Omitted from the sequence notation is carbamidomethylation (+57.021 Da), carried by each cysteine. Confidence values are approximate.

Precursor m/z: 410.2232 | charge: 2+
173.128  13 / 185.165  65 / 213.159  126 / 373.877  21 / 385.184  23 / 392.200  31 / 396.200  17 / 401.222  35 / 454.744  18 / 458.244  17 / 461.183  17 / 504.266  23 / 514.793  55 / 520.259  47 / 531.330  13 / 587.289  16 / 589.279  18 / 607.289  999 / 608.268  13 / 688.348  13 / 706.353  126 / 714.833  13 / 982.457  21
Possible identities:
* IVSGAGGMK, 99%
Calculated mass: 818.4320 Da
Error: -0.2 ppm
Bond coverage: 4 of 8
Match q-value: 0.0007
Precursor neutral mass: 818.432 Da
Residues whose order the peaks leave open: G4-A5, G6-K9
Peak identities: 392.200 y(4), 520.259 y(6) +GA, 607.289 y(7) +S, 706.353 y(8) +V, 213.159 b(2) +IV, 589.279 y(7)-H2O, 688.348 y(8)-H2O, 185.165 a(2), 401.222 precursor-H2O++

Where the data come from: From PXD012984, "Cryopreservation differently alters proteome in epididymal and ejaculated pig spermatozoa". Organism: Sus scrofa domesticus. Digest: trypsin. Instrument used: TripleTOF 5600.